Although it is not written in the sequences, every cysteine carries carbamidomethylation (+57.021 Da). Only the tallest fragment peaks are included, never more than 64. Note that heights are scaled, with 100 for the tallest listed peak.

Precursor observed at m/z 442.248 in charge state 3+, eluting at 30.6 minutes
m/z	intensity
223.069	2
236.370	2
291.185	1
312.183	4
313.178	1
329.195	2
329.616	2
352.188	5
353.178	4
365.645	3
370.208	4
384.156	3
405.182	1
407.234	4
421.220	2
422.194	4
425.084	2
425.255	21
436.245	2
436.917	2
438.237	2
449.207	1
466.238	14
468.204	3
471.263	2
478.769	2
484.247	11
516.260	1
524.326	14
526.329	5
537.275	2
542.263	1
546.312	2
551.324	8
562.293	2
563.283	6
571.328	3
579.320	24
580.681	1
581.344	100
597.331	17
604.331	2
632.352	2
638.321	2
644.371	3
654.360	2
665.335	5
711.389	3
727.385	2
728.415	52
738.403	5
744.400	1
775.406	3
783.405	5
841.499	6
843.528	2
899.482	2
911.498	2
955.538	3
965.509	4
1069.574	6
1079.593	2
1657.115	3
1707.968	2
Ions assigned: 425.255 = y3 +IHR | 524.326 = y4 +V | 581.344 = y5 +G | 728.415 = y6 +F | 841.499 = y7 +I | 955.538 = y8 +N | 370.208 = b3 +QQL | 484.247 = b4 +N | 597.331 = b5 +I | 744.400 = b6 +F | 711.389 = y6-NH3 | 353.178 = b3-NH3 | 466.238 = b4-H2O | 579.320 = b5-H2O | 783.405 = b7-H2O | 436.245 = prec-H2O 3+ | 407.234 = internal GVIH
Interpretation: QQLNIFGVIHR, very high
Molecular formula: C60H97N19O15
Theoretical neutral mass: 1323.7412 Da
Explained intensity: 70%
Cleavages seen: 6 of 10
Residues the ladder does not order: Q1-L3, I9-R11

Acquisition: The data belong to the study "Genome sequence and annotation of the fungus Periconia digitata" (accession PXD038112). Organism of origin: Periconia digitata. Recorded for this sample: strain: Y3 (CNCM I-4278); material: mycelium. The proteins underwent trypsin digestion. Mass spectrometer: timsTOF Pro.